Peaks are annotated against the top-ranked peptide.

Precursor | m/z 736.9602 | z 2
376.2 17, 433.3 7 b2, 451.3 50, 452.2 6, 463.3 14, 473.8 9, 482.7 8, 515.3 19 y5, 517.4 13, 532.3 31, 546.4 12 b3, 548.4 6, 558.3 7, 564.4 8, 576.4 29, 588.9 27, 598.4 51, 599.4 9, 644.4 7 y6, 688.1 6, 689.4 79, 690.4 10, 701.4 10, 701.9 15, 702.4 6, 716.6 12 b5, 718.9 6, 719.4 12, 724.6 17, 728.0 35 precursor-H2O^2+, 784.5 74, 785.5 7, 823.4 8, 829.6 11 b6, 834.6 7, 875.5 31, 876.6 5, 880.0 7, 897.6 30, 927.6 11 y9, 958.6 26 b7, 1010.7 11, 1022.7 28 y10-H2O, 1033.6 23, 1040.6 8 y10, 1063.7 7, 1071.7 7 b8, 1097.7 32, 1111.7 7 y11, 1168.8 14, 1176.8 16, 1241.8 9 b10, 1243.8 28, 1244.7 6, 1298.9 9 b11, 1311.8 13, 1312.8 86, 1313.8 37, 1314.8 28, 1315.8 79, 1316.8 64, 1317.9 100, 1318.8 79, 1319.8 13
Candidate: (tmtpro)-GALGLLELGLGR (confidence 0.90); alternatively (tmtpro)-ASLIWFK(tmtpro) (confidence 0.05)
The fragments do not clearly separate these candidates.
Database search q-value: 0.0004
Protein: Putative transcriptional regulator (KY5_6974c, A0A291QK90)
Protein positions: 684-695
Observed mass: 1471.906 Da

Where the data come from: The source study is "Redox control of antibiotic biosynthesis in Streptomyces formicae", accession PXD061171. Organism(s): Streptomyces formicae. The sample: material: whole-cell biomass; medium: SFM agar; time: 5 days growth. Proteins were proteolysed with trypsin. How were the spectra acquired? On Orbitrap Eclipse, using CID. Fragment m/z values are accurate only to about 0.5.